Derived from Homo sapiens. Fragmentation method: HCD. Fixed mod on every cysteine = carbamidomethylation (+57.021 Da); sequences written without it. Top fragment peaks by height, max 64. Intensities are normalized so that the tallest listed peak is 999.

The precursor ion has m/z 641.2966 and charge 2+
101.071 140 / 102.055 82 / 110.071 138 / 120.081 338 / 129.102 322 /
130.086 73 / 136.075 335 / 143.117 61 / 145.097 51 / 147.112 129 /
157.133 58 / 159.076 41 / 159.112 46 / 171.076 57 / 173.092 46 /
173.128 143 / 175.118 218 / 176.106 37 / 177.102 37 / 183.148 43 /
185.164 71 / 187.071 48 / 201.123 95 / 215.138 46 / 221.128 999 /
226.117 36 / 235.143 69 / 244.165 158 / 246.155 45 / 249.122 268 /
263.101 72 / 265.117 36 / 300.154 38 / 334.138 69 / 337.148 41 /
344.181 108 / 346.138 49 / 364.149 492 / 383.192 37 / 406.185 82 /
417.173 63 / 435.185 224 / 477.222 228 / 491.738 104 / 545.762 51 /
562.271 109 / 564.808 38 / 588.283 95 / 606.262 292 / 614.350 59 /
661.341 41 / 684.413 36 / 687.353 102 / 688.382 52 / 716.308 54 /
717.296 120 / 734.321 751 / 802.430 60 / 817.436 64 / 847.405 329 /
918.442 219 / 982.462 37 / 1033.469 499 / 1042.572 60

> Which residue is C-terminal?
Arginine, R.

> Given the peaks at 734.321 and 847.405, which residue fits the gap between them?
Taking the difference yields 113.084, in agreement with leucine or isoleucine (L/I), residue mass 113.084.

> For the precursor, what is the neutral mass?
1280.579 Da. Working: subtract the proton mass 1.00728 from the m/z, then multiply by 2.

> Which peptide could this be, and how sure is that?
TFDAIQEACAR
Confidence in the match: very high

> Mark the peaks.
175.118  y1
246.155  y2
406.185  y3
477.222  y4
606.262  y5
734.321  y6
847.405  y7
918.442  y8
1033.469  y9
249.122  b2
364.149  b3
435.185  b4
716.308  y6-18
717.296  y6-17
346.138  b3-18
417.173  b4-18
221.128  a2
159.076  int DA-28
187.071  int DA
263.101  int FD
300.154  int DAI
334.138  int FDA
101.071  imm. Q
102.055  imm. E
120.081  imm. F

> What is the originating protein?
Pulmonary surfactant-associated protein A1 (SFTPA1, Q8IWL2), residues 147 to 157; it is shared, with other genes numbering 1.